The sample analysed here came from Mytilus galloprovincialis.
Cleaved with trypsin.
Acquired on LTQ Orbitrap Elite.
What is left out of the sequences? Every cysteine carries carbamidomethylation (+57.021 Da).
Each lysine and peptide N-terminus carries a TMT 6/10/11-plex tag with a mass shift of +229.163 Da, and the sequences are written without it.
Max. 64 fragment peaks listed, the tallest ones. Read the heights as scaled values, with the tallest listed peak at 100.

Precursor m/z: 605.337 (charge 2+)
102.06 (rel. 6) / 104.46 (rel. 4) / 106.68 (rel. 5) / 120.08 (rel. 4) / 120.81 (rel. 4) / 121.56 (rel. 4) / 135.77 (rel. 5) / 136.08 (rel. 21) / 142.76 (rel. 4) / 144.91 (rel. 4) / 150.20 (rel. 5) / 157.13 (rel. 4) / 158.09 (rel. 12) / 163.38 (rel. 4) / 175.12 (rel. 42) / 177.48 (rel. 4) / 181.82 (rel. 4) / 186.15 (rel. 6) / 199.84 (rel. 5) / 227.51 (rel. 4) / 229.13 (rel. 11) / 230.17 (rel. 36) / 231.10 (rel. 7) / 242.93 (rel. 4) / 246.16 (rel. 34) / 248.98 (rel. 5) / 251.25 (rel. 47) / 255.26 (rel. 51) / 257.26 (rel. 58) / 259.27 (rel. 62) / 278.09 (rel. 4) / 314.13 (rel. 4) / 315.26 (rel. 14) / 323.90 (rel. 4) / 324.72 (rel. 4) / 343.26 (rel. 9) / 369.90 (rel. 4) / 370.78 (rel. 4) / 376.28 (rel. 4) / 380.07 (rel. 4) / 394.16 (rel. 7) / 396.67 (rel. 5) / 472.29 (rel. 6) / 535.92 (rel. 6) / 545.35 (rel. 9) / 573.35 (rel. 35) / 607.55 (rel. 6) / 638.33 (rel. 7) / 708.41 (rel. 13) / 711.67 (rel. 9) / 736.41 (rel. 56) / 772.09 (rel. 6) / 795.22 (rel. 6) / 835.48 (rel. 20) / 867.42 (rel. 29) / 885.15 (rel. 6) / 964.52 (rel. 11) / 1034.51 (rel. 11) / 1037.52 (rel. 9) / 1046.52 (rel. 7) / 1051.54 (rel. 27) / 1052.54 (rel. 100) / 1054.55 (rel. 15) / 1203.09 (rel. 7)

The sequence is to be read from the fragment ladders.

A precursor at m/z 605.337 with charge 2+ means a neutral mass of 1208.659 Da.

Series: y; read from: C-terminus; start: water plus a proton (19.018):
y1 175.12: +156.10 = R
y2 246.16: +71.04 = A
y 867.42: +621.26 = a gap (residues unknown)
Taking the last y ion from MH+ leaves 342.25 = L/I with the terminal +229.16

b series read N-terminus first; origin at a proton (1.007):
b1 343.26: +342.25 = L/I with the terminal +229.16
b3 573.35: +230.09 = maybe E + T, or M + V; order not shown
b4 736.41: +163.06 = Y
b5 835.48: +99.07 = V
b6 964.52: +129.04 = E
How far from the last b ion to MH+ minus water? 227.14 = maybe A + R, or L/I + N, or Q + V; order not shown

These steps get as far as L(230.09 Da)YVEAR, leaving the gaps open. L is written for L/I.

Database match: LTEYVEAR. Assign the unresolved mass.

- TE: calculated 230.090, observed 230.09
Peptide mass: 1208.660 Da (calculated).

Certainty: 95%
Peaks accounted for:
102.06  E immonium
136.08  Y immonium
158.09  y1-NH3
175.12  y1
229.13  y2-NH3
230.17  tag ion
246.16  y2
315.26  a1
343.26  b1
394.16  int. TEY
545.35  a3
573.35  b3
708.41  a4
736.41  b4
835.48  b5
867.42  y7
964.52  b6